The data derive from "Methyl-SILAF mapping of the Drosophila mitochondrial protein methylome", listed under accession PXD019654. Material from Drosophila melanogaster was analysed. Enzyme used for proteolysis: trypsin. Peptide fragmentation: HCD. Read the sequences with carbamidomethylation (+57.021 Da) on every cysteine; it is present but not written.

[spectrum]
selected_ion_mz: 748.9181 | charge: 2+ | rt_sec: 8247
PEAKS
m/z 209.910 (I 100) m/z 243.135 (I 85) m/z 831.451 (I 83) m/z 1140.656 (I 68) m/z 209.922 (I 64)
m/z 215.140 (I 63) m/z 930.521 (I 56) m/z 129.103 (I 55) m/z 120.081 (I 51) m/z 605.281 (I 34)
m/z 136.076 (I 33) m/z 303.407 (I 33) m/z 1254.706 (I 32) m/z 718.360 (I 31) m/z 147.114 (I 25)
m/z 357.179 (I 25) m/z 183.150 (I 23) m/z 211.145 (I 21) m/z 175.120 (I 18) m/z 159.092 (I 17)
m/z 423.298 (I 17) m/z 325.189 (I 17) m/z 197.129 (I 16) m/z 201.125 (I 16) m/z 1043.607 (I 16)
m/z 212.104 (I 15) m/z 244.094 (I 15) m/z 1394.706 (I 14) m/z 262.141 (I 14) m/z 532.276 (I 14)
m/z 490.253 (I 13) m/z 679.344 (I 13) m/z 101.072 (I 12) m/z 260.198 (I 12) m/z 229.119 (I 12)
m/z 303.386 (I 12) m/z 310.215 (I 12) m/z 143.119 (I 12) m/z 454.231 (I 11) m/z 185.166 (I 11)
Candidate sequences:
1. IENPLVLIDEVDK (99%)
Chemical formula: C67H113N15O23
Calculated mass: 1495.8134 Da
Bond coverage: 10 of 12
Protein match: Lon protease homolog, mitochondrial (Lon, Q7KUT2)
Species: Drosophila melanogaster
Precursor neutral mass: 1495.822 Da
Stretches of unproven order: I1-E2, E10-V11
Ion assignments: b2 = 243.135, y7 = 831.451, y10 = 1140.656, a2 = 215.140, y8 = 930.521, y1-18 = 129.103, y5 = 605.281, y11 = 1254.706, y6 = 718.360, y1 = 147.114, b3 = 357.179, PL-28 internal = 183.150, PL internal = 211.145, PLVL internal = 423.298, NPL internal = 325.189, ID-28 internal = 201.125, y9 = 1043.607, NP internal = 212.104, EN internal = 244.094, y2 = 262.141, y4 = 490.253, ID internal = 229.119, PLV internal = 310.215, b4 = 454.231